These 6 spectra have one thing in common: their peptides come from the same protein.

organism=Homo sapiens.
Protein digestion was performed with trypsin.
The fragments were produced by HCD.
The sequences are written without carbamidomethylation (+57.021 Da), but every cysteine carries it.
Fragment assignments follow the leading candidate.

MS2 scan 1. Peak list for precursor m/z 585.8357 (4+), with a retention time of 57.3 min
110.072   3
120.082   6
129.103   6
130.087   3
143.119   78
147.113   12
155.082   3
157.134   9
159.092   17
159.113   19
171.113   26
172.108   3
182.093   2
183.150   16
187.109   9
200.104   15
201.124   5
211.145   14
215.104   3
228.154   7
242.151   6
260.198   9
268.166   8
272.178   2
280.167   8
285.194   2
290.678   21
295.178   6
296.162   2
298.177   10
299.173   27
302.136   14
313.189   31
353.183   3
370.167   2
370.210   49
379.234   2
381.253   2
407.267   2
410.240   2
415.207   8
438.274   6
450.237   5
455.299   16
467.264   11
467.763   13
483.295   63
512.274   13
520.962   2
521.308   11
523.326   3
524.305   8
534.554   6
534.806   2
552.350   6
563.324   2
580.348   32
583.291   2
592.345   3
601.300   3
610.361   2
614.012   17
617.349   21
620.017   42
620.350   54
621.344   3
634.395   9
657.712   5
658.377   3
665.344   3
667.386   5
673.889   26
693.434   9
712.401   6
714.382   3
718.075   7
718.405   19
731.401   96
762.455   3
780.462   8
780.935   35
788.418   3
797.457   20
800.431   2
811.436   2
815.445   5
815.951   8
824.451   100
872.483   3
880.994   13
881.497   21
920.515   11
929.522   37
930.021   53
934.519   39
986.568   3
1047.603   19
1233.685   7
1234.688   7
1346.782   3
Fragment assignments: 147.11 -> y(1) | 260.20 -> y(2) | 407.27 -> y(3) | 521.31 -> y(4) | 634.40 -> y(5) | 797.46 -> y(6) | 934.52 -> y(7) | 467.76 -> y(7) 2+ | 1047.60 -> y(8) | 524.31 -> y(8) 2+ | 1233.69 -> y(9) | 617.35 -> y(9) 2+ | 673.89 -> y(10) 2+ | 731.40 -> y(11) 2+ | 780.94 -> y(12) 2+ | 520.96 -> y(12) 3+ | 824.45 -> y(13) 2+ | 880.99 -> y(14) 2+ | 929.52 -> y(15) 2+ | 620.02 -> y(15) 3+ | 657.71 -> y(16) 3+ | 171.11 -> b(2) | 299.17 -> b(3) | 370.21 -> b(4) | 483.30 -> b(5) | 580.35 -> b(6) | 693.43 -> b(7) | 780.46 -> b(8) | 129.10 -> y(1)-H2O | 130.09 -> y(1)-NH3 | 815.45 -> y(13)-H2O 2+ | 872.48 -> y(14)-NH3 2+ | 920.52 -> y(15)-H2O 2+ | 353.18 -> b(4)-NH3 | 563.32 -> b(6)-NH3 | 762.46 -> b(8)-H2O | 143.12 -> a(2) | 455.30 -> a(5) | 552.35 -> a(6) | 159.11 -> internal SV-CO | 172.11 -> internal QA-CO | 183.15 -> internal IP-CO | 187.11 -> internal SV | 200.10 -> internal QA | 201.12 -> internal LS | 211.15 -> internal IP | 215.10 -> internal VD | 242.15 -> internal LQ | 280.17 -> internal PLS-H2O | 298.18 -> internal PLS | 302.14 -> internal SVD | 313.19 -> internal LQA | 410.24 -> internal QAIP | 512.27 -> internal PLSVD | 110.07 -> immonium H | 120.08 -> immonium F | 159.09 -> immonium W | 620.35 -> y(15) 3+ isotope | 815.95 -> y(13)-H2O 2+ isotope | 881.50 -> y(14) 2+ isotope | 930.02 -> y(15) 2+ isotope | 1234.69 -> y(9) isotope
ID: GLQAIPLSVDLWIHYINFLK
Certainty: 0.99

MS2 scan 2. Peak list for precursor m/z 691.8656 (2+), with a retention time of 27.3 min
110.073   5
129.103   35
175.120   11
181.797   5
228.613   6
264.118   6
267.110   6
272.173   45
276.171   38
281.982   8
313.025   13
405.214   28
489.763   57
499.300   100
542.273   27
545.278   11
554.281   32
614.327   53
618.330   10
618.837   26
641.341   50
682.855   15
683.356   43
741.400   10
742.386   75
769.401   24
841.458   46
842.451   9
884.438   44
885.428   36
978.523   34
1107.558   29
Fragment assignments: 175.12 -> y(1) | 272.17 -> y(2) | 499.30 -> y(4) | 614.33 -> y(5) | 742.39 -> y(6) | 841.46 -> y(7) | 978.52 -> y(8) | 489.76 -> y(8) 2+ | 1107.56 -> y(9) | 554.28 -> y(9) 2+ | 618.33 -> y(10) 2+ | 276.17 -> b(2) | 405.21 -> b(3) | 542.27 -> b(4) | 641.34 -> b(5) | 769.40 -> b(6) | 884.44 -> b(7) | 545.28 -> y(9)-H2O 2+ | 682.86 -> p-H2O 2+ | 683.36 -> p-NH3 2+ | 267.11 -> internal EH | 110.07 -> immonium H
ID: FKEHVQN[Deamidated]NLPR
Certainty: 0.98

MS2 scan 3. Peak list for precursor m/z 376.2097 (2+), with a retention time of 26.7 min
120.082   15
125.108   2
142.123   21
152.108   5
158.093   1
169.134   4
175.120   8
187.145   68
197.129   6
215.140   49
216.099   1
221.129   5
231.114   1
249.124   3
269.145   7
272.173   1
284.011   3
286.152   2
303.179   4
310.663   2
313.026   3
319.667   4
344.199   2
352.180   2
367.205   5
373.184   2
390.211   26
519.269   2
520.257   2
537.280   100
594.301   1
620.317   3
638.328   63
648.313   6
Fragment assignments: 175.12 -> y(1) | 303.18 -> y(2) | 390.21 -> y(3) | 537.28 -> y(4) | 269.15 -> y(4) 2+ | 638.33 -> y(5) | 319.67 -> y(5) 2+ | 215.14 -> b(2) | 158.09 -> y(1)-NH3 | 286.15 -> y(2)-NH3 | 373.18 -> y(3)-NH3 | 519.27 -> y(4)-H2O | 520.26 -> y(4)-NH3 | 620.32 -> y(5)-H2O | 310.66 -> y(5)-H2O 2+ | 197.13 -> b(2)-H2O | 344.20 -> b(3)-H2O | 187.15 -> a(2) | 367.21 -> p-H2O 2+ | 216.10 -> internal SQ | 221.13 -> internal TF-CO | 231.11 -> internal TF-H2O | 249.12 -> internal TF | 120.08 -> immonium F
ID: ITFSQR
Certainty: 0.99

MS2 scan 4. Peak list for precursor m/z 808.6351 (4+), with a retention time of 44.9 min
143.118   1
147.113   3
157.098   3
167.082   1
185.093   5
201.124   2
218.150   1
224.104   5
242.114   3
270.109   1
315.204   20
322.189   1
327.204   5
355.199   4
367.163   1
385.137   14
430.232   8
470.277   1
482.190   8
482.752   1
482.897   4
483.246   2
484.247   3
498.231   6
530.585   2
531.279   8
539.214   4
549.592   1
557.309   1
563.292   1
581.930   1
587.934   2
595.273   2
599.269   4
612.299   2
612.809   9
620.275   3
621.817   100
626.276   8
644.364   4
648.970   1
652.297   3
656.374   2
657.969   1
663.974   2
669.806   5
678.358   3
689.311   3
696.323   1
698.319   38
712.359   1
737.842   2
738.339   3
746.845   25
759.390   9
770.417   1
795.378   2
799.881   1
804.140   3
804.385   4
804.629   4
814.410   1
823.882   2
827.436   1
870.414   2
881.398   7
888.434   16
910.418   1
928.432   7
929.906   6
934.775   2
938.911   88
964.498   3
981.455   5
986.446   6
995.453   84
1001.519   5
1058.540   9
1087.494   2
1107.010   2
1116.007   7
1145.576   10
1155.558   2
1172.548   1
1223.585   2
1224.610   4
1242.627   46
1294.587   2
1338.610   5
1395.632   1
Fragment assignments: 147.11 -> y(1) | 218.15 -> y(2) | 315.20 -> y(3) | 430.23 -> y(4) | 531.28 -> y(5) | 644.36 -> y(6) | 759.39 -> y(7) | 888.43 -> y(8) | 1001.52 -> y(9) | 1058.54 -> y(10) | 1145.58 -> y(11) | 1242.63 -> y(12) | 621.82 -> y(12) 2+ | 678.36 -> y(13) 2+ | 470.28 -> b(4) | 557.31 -> b(5) | 656.37 -> b(6) | 770.42 -> b(7) | 827.44 -> b(8) | 964.50 -> b(9) | 482.75 -> b(9) 2+ | 1223.59 -> b(12) | 612.30 -> b(12) 2+ | 1338.61 -> b(13) | 669.81 -> b(13) 2+ | 1395.63 -> b(14) | 698.32 -> b(14) 2+ | 746.85 -> b(15) 2+ | 498.23 -> b(15) 3+ | 795.38 -> b(16) 2+ | 530.59 -> b(16) 3+ | 823.88 -> b(17) 2+ | 549.59 -> b(17) 3+ | 881.40 -> b(18) 2+ | 587.93 -> b(18) 3+ | 938.91 -> b(19) 2+ | 626.28 -> b(19) 3+ | 995.45 -> b(20) 2+ | 663.97 -> b(20) 3+ | 696.32 -> b(21) 3+ | 1087.49 -> b(22) 2+ | 1116.01 -> b(23) 2+ | 1172.55 -> b(24) 2+ | 1294.59 -> b(26) 2+ | 934.78 -> b(28) 3+ | 201.12 -> y(2)-NH3 | 1224.61 -> y(12)-H2O | 612.81 -> y(12)-H2O 2+ | 689.31 -> b(14)-H2O 2+ | 737.84 -> b(15)-H2O 2+ | 738.34 -> b(15)-NH3 2+ | 929.91 -> b(19)-H2O 2+ | 986.45 -> b(20)-H2O 2+ | 1107.01 -> b(23)-H2O 2+ | 804.14 -> p-H2O 4+ | 804.39 -> p-NH3 4+ | 157.10 -> internal PS-CO | 167.08 -> internal PS-H2O | 185.09 -> internal PS | 224.10 -> internal PSG-H2O | 242.11 -> internal PSG | 270.11 -> internal DGP | 355.20 -> internal LPSG | 367.16 -> internal DGPP | 385.14 -> internal DDGP | 482.19 -> internal PPGDD | 595.27 -> internal PPGDDL | 599.27 -> internal PSGIED | 804.63 -> p-NH3 4+ isotope
ID: RELASVNGHSGDDGPPGDDLPSGIEDITDPAK
Certainty: 0.99

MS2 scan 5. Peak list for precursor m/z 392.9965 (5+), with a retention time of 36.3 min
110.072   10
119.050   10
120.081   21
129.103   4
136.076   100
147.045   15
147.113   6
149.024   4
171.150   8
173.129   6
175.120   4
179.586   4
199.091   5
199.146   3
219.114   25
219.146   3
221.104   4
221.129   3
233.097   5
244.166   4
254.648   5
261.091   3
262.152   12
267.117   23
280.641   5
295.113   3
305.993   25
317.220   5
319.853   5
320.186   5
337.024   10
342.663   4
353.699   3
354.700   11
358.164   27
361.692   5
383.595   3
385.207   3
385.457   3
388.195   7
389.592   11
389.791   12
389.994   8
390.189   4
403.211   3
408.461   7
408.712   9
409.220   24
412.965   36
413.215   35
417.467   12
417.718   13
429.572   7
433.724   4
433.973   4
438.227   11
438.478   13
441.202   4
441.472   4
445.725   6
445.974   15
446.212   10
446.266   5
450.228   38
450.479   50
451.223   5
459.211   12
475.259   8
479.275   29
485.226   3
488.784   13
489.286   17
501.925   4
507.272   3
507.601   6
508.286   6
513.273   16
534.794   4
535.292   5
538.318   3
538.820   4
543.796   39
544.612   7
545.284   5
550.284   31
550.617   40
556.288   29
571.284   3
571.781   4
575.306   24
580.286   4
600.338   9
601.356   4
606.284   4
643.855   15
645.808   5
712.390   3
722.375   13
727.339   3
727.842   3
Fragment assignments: 175.12 -> y(1) | 262.15 -> y(2) | 409.22 -> y(3) | 508.29 -> y(4) | 254.65 -> y(4) 2+ | 479.28 -> y(8) 2+ | 319.85 -> y(8) 3+ | 543.80 -> y(9) 2+ | 600.34 -> y(10) 2+ | 643.86 -> y(11) 2+ | 429.57 -> y(11) 3+ | 712.39 -> y(12) 2+ | 475.26 -> y(12) 3+ | 513.27 -> y(13) 3+ | 556.29 -> y(14) 3+ | 295.11 -> b(2) | 727.34 -> b(12) 2+ | 485.23 -> b(12) 3+ | 534.79 -> y(9)-H2O 2+ | 267.12 -> a(2) | 389.59 -> p-NH3 5+ | 110.07 -> immonium H | 120.08 -> immonium F | 136.08 -> immonium Y | 320.19 -> y(8) 3+ isotope | 389.79 -> p-NH3 5+ isotope | 389.99 -> p-NH3 5+ 2nd isotope | 535.29 -> y(9)-H2O 2+ isotope | 727.84 -> b(12) 2+ isotope
ID: YMENHSIEGVRHVFSR
Certainty: 0.99

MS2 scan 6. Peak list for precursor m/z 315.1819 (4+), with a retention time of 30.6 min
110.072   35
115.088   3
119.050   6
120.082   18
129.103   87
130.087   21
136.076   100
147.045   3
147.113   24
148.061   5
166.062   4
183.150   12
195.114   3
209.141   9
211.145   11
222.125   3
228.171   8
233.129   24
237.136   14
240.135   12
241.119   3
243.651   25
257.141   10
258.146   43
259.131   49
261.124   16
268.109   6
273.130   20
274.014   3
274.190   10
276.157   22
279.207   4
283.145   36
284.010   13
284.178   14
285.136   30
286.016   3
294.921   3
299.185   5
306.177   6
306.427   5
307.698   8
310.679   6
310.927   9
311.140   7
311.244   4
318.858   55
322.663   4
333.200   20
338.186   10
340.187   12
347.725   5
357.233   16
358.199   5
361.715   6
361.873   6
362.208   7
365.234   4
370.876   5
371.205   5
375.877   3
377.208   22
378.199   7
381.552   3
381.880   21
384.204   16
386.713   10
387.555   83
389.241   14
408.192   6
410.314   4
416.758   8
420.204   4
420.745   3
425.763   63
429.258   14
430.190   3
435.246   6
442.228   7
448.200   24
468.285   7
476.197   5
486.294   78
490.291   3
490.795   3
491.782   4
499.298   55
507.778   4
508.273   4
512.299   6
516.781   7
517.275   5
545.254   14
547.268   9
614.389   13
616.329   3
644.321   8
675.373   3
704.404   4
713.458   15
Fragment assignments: 147.11 -> y(1) | 276.16 -> y(2) | 389.24 -> y(3) | 486.29 -> y(4) | 243.65 -> y(4) 2+ | 614.39 -> y(5) | 307.70 -> y(5) 2+ | 713.46 -> y(6) | 357.23 -> y(6) 2+ | 425.76 -> y(7) 2+ | 284.18 -> y(7) 3+ | 499.30 -> y(8) 2+ | 333.20 -> y(8) 3+ | 387.56 -> y(9) 3+ | 261.12 -> b(2) | 408.19 -> b(3) | 545.25 -> b(4) | 273.13 -> b(4) 2+ | 644.32 -> b(5) | 322.66 -> b(5) 2+ | 386.71 -> b(6) 2+ | 258.15 -> b(6) 3+ | 491.78 -> b(8) 2+ | 371.21 -> b(9) 3+ | 129.10 -> y(1)-H2O | 130.09 -> y(1)-NH3 | 259.13 -> y(2)-NH3 | 468.29 -> y(4)-H2O | 299.19 -> y(5)-NH3 2+ | 416.76 -> y(7)-H2O 2+ | 490.29 -> y(8)-H2O 2+ | 378.20 -> b(6)-NH3 2+ | 233.13 -> a(2) | 616.33 -> a(5) | 310.68 -> p-H2O 4+ | 310.93 -> p-NH3 4+ | 183.15 -> internal PL-CO | 209.14 -> internal HV-CO | 211.15 -> internal PL | 228.17 -> internal VK | 237.14 -> internal HV | 257.14 -> internal FH-CO | 283.15 -> internal YF-CO | 285.14 -> internal FH | 311.14 -> internal YF | 340.19 -> internal PLE | 365.23 -> internal HVK | 384.20 -> internal FHV | 448.20 -> internal YFH | 512.30 -> internal FHVK | 547.27 -> internal YFHV | 110.07 -> immonium H | 120.08 -> immonium F | 136.08 -> immonium Y | 490.80 -> y(8)-H2O 2+ isotope
ID: PYFHVKPLEK
Certainty: 0.99

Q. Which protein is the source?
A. Pre-mRNA-processing factor 39 (PRPF39, Q86UA1).

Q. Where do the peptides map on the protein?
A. GLQAIPLSVDLWIHYINFLK (155-174), FKEHVQNNLPR (247-257), RELASVNGHSGDDGPPGDDLPSGIEDITDPAK (270-301), PYFHVKPLEK (341-350), YMENHSIEGVRHVFSR (396-411), ITFSQR (567-572).

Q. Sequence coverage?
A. The coverage comes to 95 of 669 residues, or 14%.